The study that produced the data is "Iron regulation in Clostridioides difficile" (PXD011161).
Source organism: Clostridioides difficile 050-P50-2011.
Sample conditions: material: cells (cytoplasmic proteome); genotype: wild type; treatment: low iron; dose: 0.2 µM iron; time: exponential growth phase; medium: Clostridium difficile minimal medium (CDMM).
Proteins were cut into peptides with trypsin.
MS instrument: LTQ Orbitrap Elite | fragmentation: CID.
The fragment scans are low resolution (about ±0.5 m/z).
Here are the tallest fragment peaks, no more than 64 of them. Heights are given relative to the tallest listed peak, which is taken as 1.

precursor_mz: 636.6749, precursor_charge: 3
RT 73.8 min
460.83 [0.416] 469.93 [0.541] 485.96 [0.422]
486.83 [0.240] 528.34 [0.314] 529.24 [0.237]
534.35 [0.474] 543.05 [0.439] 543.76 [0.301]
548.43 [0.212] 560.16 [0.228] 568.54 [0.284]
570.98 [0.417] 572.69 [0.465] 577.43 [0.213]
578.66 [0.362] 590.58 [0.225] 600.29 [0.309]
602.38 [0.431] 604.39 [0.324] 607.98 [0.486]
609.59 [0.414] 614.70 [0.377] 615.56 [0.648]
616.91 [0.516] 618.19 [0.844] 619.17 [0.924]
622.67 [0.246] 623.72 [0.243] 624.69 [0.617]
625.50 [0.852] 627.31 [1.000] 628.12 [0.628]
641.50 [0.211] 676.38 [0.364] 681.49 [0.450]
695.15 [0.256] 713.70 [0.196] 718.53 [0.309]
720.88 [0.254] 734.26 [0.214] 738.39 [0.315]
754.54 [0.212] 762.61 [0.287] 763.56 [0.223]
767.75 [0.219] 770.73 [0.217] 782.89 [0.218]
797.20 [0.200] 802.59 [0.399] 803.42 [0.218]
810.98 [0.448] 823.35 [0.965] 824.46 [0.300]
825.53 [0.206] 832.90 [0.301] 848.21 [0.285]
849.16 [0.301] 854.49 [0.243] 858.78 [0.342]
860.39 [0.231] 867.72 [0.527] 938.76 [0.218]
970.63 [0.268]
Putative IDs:
  LREEIPSIM[Oxidation]FQM[Oxidation]LLR (confidence 99%)
Calculated mass: 1907.0009 Da
Share of listed intensity explained: 23%
Bonds covered: 10 of 14
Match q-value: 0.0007
Observed mass: 1907.003 Da
Order taken from the database: L1-E4, S7-I8
Peak annotations: 469.93 [b8++]; 485.96 [y7++]; 528.34 [b4+]; 548.43 [y4+]; 616.91 [b10++]; 641.50 [b5+]; 676.38 [y5+]; 738.39 [b6+]; 754.54 [b12++]; 810.98 [b13++]; 823.35 [y6+]; 824.46 [y6+ isotope]; 867.72 [b14++]; 970.63 [y7+]